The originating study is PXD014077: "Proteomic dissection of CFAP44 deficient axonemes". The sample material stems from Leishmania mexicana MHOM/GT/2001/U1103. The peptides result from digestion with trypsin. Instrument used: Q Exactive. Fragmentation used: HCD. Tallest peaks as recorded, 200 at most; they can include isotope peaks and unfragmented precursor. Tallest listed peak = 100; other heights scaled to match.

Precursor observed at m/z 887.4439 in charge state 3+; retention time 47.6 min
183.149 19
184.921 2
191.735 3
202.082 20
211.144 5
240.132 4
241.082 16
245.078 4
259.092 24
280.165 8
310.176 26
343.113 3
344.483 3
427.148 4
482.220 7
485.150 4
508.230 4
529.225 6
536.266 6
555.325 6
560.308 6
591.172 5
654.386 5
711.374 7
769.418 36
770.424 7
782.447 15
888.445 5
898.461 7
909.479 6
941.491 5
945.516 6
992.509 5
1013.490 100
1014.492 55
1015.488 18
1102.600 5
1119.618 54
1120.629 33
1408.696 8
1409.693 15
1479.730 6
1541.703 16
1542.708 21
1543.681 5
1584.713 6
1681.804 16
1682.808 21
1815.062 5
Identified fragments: 183.149: int(PL-CO) | 211.144: int(PL) | 240.132: int(PAA) | 245.078: int(DE) | 310.176: y2 | 529.225: int(PAASSD) | 555.325: b5 | 560.308: y9++ | 654.386: b6 | 711.374: int(PLSREQ) | 769.418: b7 | 770.424: b7 isotope | 898.461: b8 | 909.479: y7 | 1013.490: b9 | 1014.492: b9 isotope | 1015.488: b9 2nd isotope | 1102.600: y9-NH3 | 1119.618: y9 | 1120.629: y9 isotope | 1408.696: y12 | 1479.730: y13 | 1541.703: b15 | 1542.708: b15 isotope
Hits:
- GIRDIVDEDPAASSDPLSREQVYK (90%)
Chemical formula: C113H182N32O42; Error: +0.4 ppm; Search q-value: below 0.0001; Taxon: Leishmania mexicana; Measured neutral mass: 2659.310 Da